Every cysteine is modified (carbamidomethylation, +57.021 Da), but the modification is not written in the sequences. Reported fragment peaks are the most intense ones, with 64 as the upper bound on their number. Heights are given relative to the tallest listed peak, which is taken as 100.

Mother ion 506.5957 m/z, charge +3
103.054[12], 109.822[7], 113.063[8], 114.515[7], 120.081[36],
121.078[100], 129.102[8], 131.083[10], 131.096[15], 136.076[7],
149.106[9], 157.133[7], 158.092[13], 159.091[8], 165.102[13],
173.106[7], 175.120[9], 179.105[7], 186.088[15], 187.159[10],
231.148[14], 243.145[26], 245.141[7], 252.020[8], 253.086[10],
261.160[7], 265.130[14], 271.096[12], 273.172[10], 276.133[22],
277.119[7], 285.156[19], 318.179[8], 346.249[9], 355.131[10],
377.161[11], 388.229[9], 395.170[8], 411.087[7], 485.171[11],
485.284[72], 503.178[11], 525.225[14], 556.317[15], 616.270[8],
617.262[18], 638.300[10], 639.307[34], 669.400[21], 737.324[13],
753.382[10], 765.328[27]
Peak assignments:
y1 +R 175.120
y4 +GGV 388.229
y5 +P 485.284
y5^2 243.145
y6 +A 556.317
y7 +L 669.400
b2 +NA 186.088
b3 +V 285.156
a2 158.092
int. AVF 318.179
imm(F) 120.081
Plausible peptides:
#1 NAVFGDSSALAPGGVR - 0.90
Mods: none
Formula: C65H104N20O22
Mass error: +1.2 ppm
Backbone bonds with an ion: 7 of 15
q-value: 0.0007
Protein: Serine hydroxymethyltransferase (LOC112292574, A9TQS1)
Protein's organism: Physcomitrium patens
Residues the ladder does not order: N1-A2, F4-A9, G13-V15

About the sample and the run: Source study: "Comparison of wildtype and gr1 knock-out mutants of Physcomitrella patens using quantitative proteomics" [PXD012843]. The sample analysed here came from Physcomitrium patens. The sample: material: protonema; treatment: high light; time: 1 h; mixed genotypes: wild type background (plastid roGFP2 sensor line) and gr1 knockout. Proteins were cut into peptides with trypsin. The spectra come from Q Exactive, and fragmentation was by HCD.